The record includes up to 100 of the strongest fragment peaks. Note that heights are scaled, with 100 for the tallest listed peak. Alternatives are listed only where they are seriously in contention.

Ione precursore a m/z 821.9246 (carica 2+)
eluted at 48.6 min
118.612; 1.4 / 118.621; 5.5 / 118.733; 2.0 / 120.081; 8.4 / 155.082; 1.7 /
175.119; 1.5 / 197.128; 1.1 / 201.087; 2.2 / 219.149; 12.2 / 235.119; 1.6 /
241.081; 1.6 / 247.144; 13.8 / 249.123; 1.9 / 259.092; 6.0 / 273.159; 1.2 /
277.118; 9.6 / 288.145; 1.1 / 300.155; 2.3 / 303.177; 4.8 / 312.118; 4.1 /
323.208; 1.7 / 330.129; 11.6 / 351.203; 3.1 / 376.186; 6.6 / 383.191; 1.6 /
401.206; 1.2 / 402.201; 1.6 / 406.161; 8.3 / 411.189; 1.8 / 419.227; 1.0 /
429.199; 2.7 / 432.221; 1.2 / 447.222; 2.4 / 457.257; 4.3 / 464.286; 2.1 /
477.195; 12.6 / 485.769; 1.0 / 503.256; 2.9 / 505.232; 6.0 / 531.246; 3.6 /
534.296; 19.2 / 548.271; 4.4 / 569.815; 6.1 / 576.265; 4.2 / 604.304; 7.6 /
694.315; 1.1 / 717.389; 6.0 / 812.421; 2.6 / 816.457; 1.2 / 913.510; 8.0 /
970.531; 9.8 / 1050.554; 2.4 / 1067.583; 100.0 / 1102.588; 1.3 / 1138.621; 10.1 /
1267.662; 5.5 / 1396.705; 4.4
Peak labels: [(175.119, "y1"), (303.177, "y2"), (432.221, "y3"), (503.256, "y4"), (604.304, "y5"), (717.389, "y6"), (816.457, "y7"), (913.510, "y8"), (457.257, "y8²⁺"), (970.531, "y9"), (485.769, "y9²⁺"), (1067.583, "y10"), (534.296, "y10²⁺"), (1138.621, "y11"), (569.815, "y11²⁺"), (1267.662, "y12"), (1396.705, "y13"), (247.144, "b2"), (376.186, "b3"), (505.232, "b4"), (576.265, "b5"), (1050.554, "y10-NH3"), (219.149, "a2"), (548.271, "a5"), (155.082, "internal PG"), (197.128, "internal PV"), (201.087, "internal EA"), (241.081, "internal EE-H2O"), (249.123, "internal FE-CO"), (259.092, "internal EE"), (277.118, "internal FE"), (312.118, "internal EEA-H2O"), (330.129, "internal EEA"), (351.203, "internal PGPV"), (406.161, "internal FEE"), (464.286, "internal PGPVI"), (477.195, "internal FEEA"), (120.081, "immonium F")]
Potential peptides:
1) VFEEAPGPVITAEQR (confidence 99%)
Modified residues: none
Chemical formula: C73H115N19O24
Precursor error: -1.0 ppm
Backbone bonds with an ion: 13 of 14
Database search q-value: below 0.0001
Source protein: Biotin carboxylase (Pden_1271, A1B1I2)
Position in protein: 238-252
Neutral mass: 1641.835 Da

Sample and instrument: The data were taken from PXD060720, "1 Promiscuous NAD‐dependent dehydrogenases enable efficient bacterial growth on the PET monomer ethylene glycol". Sample source (organism): Paracoccus denitrificans SD1. The study asks which enzymes let Paracoccus denitrificans grow on the PET monomer ethylene glycol. Label-free whole-cell proteomics compared cells grown on ethylene glycol with cells grown on glyoxylate, and also profiled laboratory-evolved strains grown on ethylene glycol. Recorded for this sample: material: cells. Proteins were proteolysed with trypsin. The instrument was Orbitrap Exploris 480, and the fragmentation method was HCD.